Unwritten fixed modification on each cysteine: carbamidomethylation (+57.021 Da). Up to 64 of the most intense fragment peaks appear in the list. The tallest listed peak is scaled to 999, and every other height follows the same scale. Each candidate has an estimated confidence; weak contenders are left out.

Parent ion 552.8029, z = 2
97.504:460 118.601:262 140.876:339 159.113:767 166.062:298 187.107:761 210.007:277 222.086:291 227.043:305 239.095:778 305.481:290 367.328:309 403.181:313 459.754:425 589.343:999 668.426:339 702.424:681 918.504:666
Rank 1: SVSEIAASRGK, probability 0.90
Modifications: none
Chemical formula: C45H81N15O17
Mass error: -2.0 ppm
Share of listed intensity explained: 54%
Bonds covered: 3 of 10
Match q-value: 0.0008
Residues the ladder does not order: S1-V2, S3-E4, A6-K11
Ion assignments: 159.113 is a2, 187.107 is b2, 403.181 is b4, 459.754 is y9++, 589.343 is y6, 702.424 is y7, 918.504 is y9

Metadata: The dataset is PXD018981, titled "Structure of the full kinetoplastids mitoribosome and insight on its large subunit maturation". Species listed for the study: Leishmania tarentolae and Trypanosoma cruzi cruzi. The digest was prepared with trypsin. Instrument = Q Exactive.